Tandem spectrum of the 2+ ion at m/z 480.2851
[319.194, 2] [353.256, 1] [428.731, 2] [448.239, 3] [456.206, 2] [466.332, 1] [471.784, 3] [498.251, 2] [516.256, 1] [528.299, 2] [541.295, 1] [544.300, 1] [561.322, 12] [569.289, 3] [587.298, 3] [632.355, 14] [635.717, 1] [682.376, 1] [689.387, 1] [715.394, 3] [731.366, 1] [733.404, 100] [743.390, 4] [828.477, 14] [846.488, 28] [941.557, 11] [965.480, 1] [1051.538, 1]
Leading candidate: ILTAIETAK
Reliability: 99%
Mass error: -14.8 ppm | Bonds covered: 6 of 8 | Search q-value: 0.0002 | From protein: Vesicular-fusion protein SEC18 (PDIGIT_LOCUS8589, A0A9W4UG11) | Taxon: Periconia digitata | Neutral mass: 958.556 Da | Residues the ladder does not order: T7-K9
Ion assignments: 319.194 y(3); 448.239 y(4); 471.784 p-NH3++; 544.300 y(5)-NH3; 561.322 y(5); 632.355 y(6); 715.394 y(7)-H2O; 733.404 y(7); 828.477 y(8)-H2O; 846.488 y(8)

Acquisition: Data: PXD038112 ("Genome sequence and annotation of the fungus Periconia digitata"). The sample analysed here came from Periconia digitata. Experimental condition: strain: Y3 (CNCM I-4278); material: mycelium. Proteolytic enzyme: trypsin. Instrument = timsTOF Pro.